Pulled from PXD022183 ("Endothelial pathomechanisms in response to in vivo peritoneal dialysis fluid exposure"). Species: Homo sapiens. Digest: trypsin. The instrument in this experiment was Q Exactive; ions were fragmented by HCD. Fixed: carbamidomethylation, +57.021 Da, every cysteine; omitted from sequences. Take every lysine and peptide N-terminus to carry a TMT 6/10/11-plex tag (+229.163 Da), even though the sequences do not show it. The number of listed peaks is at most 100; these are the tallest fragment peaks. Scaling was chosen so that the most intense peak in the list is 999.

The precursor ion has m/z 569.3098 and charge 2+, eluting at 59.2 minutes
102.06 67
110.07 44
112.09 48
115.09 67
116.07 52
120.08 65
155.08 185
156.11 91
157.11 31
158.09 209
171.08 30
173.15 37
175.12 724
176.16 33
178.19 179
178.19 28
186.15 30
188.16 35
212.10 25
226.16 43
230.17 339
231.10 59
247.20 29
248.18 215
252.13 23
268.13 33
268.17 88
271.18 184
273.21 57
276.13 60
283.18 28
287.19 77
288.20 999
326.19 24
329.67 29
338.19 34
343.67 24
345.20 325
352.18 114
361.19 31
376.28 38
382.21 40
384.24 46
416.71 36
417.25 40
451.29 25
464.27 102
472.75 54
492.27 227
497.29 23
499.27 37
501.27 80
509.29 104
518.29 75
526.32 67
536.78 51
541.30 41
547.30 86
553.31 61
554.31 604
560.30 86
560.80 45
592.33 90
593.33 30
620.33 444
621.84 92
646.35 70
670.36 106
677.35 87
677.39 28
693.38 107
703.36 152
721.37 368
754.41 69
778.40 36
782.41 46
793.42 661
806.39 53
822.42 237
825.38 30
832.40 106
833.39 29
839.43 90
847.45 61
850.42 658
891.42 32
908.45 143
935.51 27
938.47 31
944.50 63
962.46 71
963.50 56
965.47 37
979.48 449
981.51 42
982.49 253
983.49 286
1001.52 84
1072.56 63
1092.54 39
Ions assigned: 102.06 = immonium E, 112.09 = immonium R-NH3, 120.08 = immonium F, 157.11 = y1-H2O, 158.09 = y1-NH3, 175.12 = y1, 230.17 = tag ion, 231.10 = TE internal, 271.18 = y2-NH3, 276.13 = FQ internal, 288.20 = y2, 345.20 = b1, 417.25 = y3, 464.27 = a2, 492.27 = b2, 501.27 = y4-NH3, 518.29 = y4, 560.30 = p-H2O 2+, 560.80 = p-NH3 2+, 592.33 = a3, 620.33 = b3, 646.35 = y5, 693.38 = a4, 703.36 = b4-H2O, 721.37 = b4, 793.42 = y6, 822.42 = a5, 832.40 = b5-H2O, 833.39 = b5-NH3, 850.42 = b5, 935.51 = a6, 963.50 = b6
Matches:
* DFQTELR (confidence 99%)
Modified residues: only the fixed ones | Chemical formula: C47[13C]4H81N12[15N]O16 | Monoisotopic mass: 1136.6029 Da | Error: +1.9 ppm | Matched intensity: 56% | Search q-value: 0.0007 | Protein: Ubiquitin-associated domain-containing protein 1 (UBAC1, Q9BSL1) | Position in protein: 147-153 | Protein's organism: Homo sapiens | Observed mass: 1136.605 Da | Residues the ladder does not order: none